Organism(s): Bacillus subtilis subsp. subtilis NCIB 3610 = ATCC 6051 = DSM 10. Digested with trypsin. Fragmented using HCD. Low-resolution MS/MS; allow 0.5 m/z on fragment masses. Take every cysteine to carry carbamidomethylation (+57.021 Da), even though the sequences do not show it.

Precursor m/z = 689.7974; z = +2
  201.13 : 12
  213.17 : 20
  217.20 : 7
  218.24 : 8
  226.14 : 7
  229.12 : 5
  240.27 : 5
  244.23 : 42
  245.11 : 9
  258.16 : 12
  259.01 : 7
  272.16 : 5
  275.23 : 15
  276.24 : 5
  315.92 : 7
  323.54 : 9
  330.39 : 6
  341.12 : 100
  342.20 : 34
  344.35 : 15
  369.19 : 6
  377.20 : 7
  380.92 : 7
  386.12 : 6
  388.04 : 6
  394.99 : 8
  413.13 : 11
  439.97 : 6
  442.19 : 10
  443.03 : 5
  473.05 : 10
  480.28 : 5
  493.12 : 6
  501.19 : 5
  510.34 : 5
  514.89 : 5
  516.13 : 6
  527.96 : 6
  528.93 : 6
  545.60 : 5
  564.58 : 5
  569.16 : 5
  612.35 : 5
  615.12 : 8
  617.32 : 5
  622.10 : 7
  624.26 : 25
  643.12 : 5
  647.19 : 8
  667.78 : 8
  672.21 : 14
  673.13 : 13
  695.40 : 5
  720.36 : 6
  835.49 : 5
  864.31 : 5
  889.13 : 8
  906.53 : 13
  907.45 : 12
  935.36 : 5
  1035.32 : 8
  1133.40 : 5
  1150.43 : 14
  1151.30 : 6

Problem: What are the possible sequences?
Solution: MPDEADDYTPPK
Posterior probability: 0.99

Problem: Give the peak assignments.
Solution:
| m/z | ion |
|---|---|
| 244.23 | y(2) +PK |
| 341.12 | y(3) +P |
| 442.19 | y(4) +T |
| 720.36 | y(6) +DY |
| 906.53 | y(8) +AD |
| 1035.32 | y(9) +E |
| 1150.43 | y(10) +D |
| 624.26 | y(11) 2+ +P |
| 229.12 | b(2) +MP |
| 344.35 | b(3) +D |
| 473.05 | b(4) +E |
| 226.14 | y(2)-H2O |
| 1133.40 | y(10)-NH3 |
| 201.13 | a(2) |
| 516.13 | a(5) |
| 1151.30 | y(10) 13C |

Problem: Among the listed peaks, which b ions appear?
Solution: b2, b3 and b4.

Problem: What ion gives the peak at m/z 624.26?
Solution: The signal at m/z 624.26 is annotated y(11) 2+: the last 11 residues (PDEADDYTPPK), charge 2+.

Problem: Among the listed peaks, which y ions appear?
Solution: y2, y3, y4, y6, y8, y9, y10 and y11.